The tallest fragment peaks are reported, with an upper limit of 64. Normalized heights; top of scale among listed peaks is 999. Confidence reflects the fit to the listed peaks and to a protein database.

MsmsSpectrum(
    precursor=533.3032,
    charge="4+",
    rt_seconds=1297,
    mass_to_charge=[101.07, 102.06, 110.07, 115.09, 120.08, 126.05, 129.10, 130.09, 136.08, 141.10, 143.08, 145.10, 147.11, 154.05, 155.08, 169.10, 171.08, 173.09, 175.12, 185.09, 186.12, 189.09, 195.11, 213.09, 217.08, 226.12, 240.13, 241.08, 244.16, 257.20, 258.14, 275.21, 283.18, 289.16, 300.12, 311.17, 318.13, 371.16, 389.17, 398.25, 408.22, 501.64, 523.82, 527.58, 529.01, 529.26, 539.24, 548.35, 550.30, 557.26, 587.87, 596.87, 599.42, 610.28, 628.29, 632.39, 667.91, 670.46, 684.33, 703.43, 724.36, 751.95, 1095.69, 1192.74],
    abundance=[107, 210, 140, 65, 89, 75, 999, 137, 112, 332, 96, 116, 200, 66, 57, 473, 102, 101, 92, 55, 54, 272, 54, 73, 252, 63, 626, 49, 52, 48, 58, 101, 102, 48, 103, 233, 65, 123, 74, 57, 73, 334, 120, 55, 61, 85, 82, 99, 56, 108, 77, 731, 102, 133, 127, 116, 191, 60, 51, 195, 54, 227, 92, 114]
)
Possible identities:
- SETAPAAPAAAPPAEKAPVKKK	confident
Monoisotopic mass: 2129.1845 Da | Error: -0.4 ppm | Neutral mass: 2129.184 Da | Residues whose order the peaks leave open: S1-E2, P5-A6, P13-K16, P18-K20
Peak annotations: 147.11 -> y(1), 275.21 -> y(2), 599.42 -> y(5), 670.46 -> y(6), 1095.69 -> y(10), 548.35 -> y(10)^2, 1192.74 -> y(11), 596.87 -> y(11)^2, 398.25 -> y(11)^3, 632.39 -> y(12)^2, 667.91 -> y(13)^2, 703.43 -> y(14)^2, 751.95 -> y(15)^2, 501.64 -> y(15)^3, 217.08 -> b(2), 318.13 -> b(3), 389.17 -> b(4), 557.26 -> b(6), 628.29 -> b(7), 129.10 -> y(1)-18, 130.09 -> y(1)-17, 257.20 -> y(2)-18, 587.87 -> y(11)-18^2, 300.12 -> b(3)-18, 371.16 -> b(4)-18, 539.24 -> b(6)-18, 610.28 -> b(7)-18, 189.09 -> a(2), 529.26 -> a(6), 115.09 -> int(AA-28), 141.10 -> int(AP-28), 143.08 -> int(AA), 145.10 -> int(TA-28), 155.08 -> int(TA-18), 169.10 -> int(AP), 173.09 -> int(TA), 195.11 -> int(PP), 240.13 -> int(APA), 258.14 -> int(EK), 311.17 -> int(APAA), 408.22 -> int(PAAPA), 102.06 -> imm. E

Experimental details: Source species: Homo sapiens. Experimental condition: method: strong cation exchange fractionation; extract: strong cation exchange peptide fraction; fraction: SCX fraction 5. The enzyme used for digestion was trypsin. Precursor fragmentation: HCD.